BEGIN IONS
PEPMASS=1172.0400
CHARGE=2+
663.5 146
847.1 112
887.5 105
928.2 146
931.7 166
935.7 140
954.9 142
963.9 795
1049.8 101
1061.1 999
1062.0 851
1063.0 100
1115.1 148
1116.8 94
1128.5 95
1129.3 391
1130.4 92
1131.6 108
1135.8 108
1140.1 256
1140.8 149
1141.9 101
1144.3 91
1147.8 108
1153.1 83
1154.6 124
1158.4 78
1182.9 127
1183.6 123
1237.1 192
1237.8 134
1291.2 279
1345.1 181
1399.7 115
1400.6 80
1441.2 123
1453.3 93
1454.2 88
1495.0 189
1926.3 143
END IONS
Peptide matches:
#1 FGNVPGEGM[+15.9949]M[+15.9949]GVTVNGTPEYVR (60%)
Precursor neutral mass: 2342.065 Da
Marked peaks:
y5+: 663.5
b9-H2O+: 887.5
y8+: 935.7
y18++: 963.9
y20-H2O++: 1061.1
y10+: 1135.8
y18+: 1926.3

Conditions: Sample origin: Selaginella moellendorffii. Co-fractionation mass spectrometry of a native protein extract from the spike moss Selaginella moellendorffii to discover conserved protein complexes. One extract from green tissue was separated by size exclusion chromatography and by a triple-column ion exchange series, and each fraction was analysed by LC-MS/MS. Experimental condition: run type: fraction series; material: green tissue; extract: native protein extract, size exclusion chromatography; fraction: SEC fraction 26. For digestion, trypsin was used. Note that the instrument was Orbitrap Fusion Lumos. The fragment scans are low resolution (about ±0.5 m/z).